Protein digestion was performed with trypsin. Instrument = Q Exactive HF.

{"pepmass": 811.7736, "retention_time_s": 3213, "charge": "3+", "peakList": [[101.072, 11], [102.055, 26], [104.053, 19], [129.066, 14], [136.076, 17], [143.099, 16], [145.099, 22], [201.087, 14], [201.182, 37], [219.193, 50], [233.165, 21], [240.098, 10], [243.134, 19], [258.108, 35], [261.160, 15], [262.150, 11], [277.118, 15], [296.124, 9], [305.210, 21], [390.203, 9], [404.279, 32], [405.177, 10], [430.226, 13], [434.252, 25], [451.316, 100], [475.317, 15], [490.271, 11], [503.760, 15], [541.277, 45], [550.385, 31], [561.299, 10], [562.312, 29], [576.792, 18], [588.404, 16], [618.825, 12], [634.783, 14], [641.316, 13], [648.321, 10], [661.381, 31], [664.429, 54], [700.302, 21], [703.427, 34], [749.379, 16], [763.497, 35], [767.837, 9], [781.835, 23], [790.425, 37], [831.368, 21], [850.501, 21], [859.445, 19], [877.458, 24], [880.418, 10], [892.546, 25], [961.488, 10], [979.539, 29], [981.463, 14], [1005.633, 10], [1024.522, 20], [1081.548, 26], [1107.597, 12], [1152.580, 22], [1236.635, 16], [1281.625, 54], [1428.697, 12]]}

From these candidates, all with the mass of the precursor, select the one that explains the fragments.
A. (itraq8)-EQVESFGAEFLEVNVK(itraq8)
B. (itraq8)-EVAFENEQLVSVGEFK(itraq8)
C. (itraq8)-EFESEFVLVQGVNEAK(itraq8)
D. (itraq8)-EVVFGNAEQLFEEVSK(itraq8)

A - (itraq8)-EQVESFGAEFLEVNVK(itraq8). Ion types: b and y; matched: 16 for A, 2 for B, 2 for C and 2 for D.

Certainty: firm
Annotated peaks: imm Q = 101.072, imm E = 102.055, int GAE-18 = 240.098, int GAE = 258.108, tag ion = 305.210, int EFL = 390.203, int FGAE = 405.177, b1 = 434.252, y1 = 451.316, y2 = 550.385, b2 = 562.312, b3 = 661.381, y3 = 664.429, y4 = 763.497, b4 = 790.425, b5-18 = 859.445, b5 = 877.458, y5 = 892.546, y6 = 1005.633, b6 = 1024.522, b7 = 1081.548, b8 = 1152.580, b9 = 1281.625, b10 = 1428.697
Likely also present: (itraq8)-ESHPHDM(ox)NMYVFIEDVTMTSGIESR, 4+, precursor 812.12. Ions: y2 = 262.150, y5 = 561.299, y7 = 749.379, y8 = 880.418, y9 = 981.463